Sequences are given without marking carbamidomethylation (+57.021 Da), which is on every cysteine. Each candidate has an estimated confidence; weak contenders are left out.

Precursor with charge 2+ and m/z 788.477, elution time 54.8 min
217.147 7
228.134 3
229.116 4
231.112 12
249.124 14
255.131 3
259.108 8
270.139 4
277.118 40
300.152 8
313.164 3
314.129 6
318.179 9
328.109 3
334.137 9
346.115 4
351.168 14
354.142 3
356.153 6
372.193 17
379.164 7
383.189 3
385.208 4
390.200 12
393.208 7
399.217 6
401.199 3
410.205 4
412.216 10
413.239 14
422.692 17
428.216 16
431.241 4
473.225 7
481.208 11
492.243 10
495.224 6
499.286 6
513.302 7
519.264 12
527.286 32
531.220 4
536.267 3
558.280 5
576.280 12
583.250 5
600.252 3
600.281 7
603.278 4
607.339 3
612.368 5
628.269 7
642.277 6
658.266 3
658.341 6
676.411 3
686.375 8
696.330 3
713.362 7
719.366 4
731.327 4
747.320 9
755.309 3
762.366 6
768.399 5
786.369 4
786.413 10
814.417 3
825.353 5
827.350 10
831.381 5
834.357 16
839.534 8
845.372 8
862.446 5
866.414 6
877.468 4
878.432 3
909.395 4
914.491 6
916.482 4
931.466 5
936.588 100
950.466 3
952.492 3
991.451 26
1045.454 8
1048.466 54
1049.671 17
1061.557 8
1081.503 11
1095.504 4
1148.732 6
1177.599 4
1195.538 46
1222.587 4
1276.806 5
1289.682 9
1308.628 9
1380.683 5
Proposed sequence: AVEAGVIPPLVELLR
Probability correct: 0.90
Not ruled out: -
Modifications: none | Theoretical neutral mass: 1574.9396 Da | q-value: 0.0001 | Measured neutral mass: 1574.939 Da | Order taken from the database: A1-E3, A4-G5, P9-R15
Ions assigned: 228.134 = int AGV; 300.152 = b3; 410.205 = b5-H2O; 428.216 = b5; 499.286 = a6; 513.302 = y4-NH3; 527.286 = b6; 612.368 = y5-NH3; 839.534 = y7; 936.588 = y8; 1049.671 = y9; 1148.732 = y10; 1276.806 = y12

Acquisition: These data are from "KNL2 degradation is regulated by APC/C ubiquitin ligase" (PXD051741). Sample from Arabidopsis thaliana. Recorded for this sample: extract: IgG bead affinity purification, in-gel tryptic digest. Protein digestion was performed with trypsin. Mass spectrometer used: maXis.